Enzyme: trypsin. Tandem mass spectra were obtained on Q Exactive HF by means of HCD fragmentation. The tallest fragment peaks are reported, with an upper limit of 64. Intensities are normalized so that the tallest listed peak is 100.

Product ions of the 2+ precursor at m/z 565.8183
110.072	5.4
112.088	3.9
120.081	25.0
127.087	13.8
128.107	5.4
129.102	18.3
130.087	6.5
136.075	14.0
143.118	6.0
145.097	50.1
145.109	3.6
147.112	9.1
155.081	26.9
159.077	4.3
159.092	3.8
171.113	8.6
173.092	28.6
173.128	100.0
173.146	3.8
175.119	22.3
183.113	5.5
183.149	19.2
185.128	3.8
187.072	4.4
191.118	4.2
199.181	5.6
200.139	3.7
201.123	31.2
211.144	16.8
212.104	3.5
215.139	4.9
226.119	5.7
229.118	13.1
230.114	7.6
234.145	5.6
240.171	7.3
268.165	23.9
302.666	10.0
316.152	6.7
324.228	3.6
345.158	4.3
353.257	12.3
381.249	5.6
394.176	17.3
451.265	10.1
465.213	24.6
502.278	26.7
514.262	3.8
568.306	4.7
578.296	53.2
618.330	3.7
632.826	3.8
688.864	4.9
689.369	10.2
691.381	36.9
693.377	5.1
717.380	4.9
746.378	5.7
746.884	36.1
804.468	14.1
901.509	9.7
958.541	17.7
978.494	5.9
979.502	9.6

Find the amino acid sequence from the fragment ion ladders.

The precursor is at m/z 565.8183, its charge is 2+, and its neutral mass is 1129.622 Da.

y series read C-terminus first; origin at water plus a proton (19.018):
y1 147.112: +128.094 = K
y2 234.145: +87.033 = S
y3 394.176: +160.031 = C(+57.02)
y4 465.213: +71.037 = A
y5 578.296: +113.083 = L/I
y6 691.381: +113.085 = L/I
y7 804.468: +113.087 = L/I
y8 901.509: +97.041 = P
y9 958.541: +57.032 = G
From: last y ion; to: whole peptide (MH+); difference: 172.09 = a gap that fits A + T (order open)

b fragments, read from the N-terminus, starting with one proton (1.007):
b2 173.092: +172.085 = a gap that fits A + T (order open)
b3 230.114: +57.022 = G

Sequence with mass gaps: <gap 172.085>GPLLLAC[Carbamidomethyl]SK. Any L could be I.

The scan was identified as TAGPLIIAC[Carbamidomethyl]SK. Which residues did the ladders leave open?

172.085: TA, 172.085 by calculation
The peptide's calculated mass is 1129.617 Da.

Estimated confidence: 0.99
Peak annotations: 147.112 = y1 | 234.145 = y2 | 394.176 = y3 | 465.213 = y4 | 578.296 = y5 | 691.381 = y6 | 804.468 = y7 | 901.509 = y8 | 451.265 = y8^2 | 958.541 = y9 | 173.092 = b2 | 230.114 = b3 | 129.102 = y1-18 | 130.087 = y1-17 | 155.081 = b2-18 | 212.104 = b3-18 | 145.097 = a2 | 226.119 = AGP internal | 268.165 = GPL internal | 324.228 = PLI internal | 345.158 = IAC[Carbamidomethyl] internal | 381.249 = GPLI internal